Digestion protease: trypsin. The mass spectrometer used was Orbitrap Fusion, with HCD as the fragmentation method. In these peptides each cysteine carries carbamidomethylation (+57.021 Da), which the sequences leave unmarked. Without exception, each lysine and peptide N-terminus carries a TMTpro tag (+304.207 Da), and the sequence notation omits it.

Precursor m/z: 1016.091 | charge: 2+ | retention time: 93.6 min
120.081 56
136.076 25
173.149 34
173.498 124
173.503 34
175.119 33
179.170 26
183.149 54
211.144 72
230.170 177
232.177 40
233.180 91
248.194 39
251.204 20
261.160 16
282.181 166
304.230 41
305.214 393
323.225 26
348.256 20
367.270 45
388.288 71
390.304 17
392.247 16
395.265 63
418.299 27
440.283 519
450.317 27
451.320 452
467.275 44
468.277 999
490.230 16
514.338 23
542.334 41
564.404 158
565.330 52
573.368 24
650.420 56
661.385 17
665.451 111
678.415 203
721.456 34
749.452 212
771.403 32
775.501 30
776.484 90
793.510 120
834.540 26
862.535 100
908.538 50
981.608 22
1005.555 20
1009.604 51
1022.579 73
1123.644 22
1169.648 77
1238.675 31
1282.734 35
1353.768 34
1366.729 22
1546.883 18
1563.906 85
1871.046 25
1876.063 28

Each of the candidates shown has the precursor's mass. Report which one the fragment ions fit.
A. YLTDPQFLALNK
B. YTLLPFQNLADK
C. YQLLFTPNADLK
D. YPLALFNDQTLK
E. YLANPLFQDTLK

Answer: D (YPLALFNDQTLK).

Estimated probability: 0.99
Peak annotations:
120.081,immonium F
136.076,immonium Y
183.149,int(PL-CO)
211.144,int(PL)
261.160,int(LF)
282.181,int(PLA)
305.214,tag ion
395.265,int(PLAL)
440.283,a1
451.320,y1
468.277,b1
490.230,int(LFND)
542.334,int(PLALF)
564.404,y2
565.330,b2
650.420,a3
665.451,y3
678.415,b3
721.456,a4
749.452,b4
775.501,y4-H2O
776.484,y4-NH3
793.510,y4
834.540,a5
862.535,b5
908.538,y5
981.608,a6
1005.555,y6-NH3
1009.604,b6
1022.579,y6
1123.644,b7
1169.648,y7
1238.675,b8
1282.734,y8
1353.768,y9
1366.729,b9
1546.883,y11-NH3
1563.906,y11